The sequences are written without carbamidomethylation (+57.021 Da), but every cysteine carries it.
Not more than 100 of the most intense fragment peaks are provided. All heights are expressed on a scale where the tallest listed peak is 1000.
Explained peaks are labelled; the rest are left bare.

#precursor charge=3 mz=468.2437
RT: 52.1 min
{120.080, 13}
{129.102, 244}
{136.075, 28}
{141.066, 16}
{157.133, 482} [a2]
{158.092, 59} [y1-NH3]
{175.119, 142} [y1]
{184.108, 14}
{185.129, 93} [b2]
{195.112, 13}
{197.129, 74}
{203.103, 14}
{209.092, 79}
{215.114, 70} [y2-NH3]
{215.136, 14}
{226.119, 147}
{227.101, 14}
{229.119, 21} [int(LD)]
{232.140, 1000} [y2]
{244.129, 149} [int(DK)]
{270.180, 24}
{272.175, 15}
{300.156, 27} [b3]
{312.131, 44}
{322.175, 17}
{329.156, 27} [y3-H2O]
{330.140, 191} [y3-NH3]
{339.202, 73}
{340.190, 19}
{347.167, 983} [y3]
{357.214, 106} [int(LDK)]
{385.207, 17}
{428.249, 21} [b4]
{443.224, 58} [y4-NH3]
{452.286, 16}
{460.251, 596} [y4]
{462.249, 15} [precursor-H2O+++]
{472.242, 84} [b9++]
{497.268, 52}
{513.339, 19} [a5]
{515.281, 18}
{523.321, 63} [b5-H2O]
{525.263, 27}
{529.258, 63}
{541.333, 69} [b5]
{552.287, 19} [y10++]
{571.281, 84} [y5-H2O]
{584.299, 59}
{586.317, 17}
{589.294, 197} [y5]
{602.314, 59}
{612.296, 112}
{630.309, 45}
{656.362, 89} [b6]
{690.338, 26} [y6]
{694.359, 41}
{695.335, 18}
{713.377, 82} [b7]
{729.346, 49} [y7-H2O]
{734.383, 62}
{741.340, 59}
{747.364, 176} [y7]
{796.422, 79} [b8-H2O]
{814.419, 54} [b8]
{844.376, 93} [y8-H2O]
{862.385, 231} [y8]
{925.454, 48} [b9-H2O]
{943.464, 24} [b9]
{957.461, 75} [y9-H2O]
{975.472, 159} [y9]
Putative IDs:
- ALDKLDGTEIN[Deamidated]GR (confidence 0.99)
Bonds covered: 11 of 12; Source protein: Serine/arginine-rich splicing factor 6 (SRSF6, Q13247); Protein's organism: Homo sapiens; Measured neutral mass: 1401.709 Da

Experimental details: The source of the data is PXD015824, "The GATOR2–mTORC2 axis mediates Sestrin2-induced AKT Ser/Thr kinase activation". Organism: Homo sapiens. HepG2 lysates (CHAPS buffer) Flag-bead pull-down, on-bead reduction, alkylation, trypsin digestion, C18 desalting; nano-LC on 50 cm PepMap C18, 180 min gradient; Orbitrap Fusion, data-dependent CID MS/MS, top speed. The sample: strain: HepG2; material: cell lysate; extract: anti-Flag pull-down; time: 24 h after adenovirus. Cleaved with trypsin. Fragmentation was carried out by HCD, with Orbitrap Fusion as the instrument.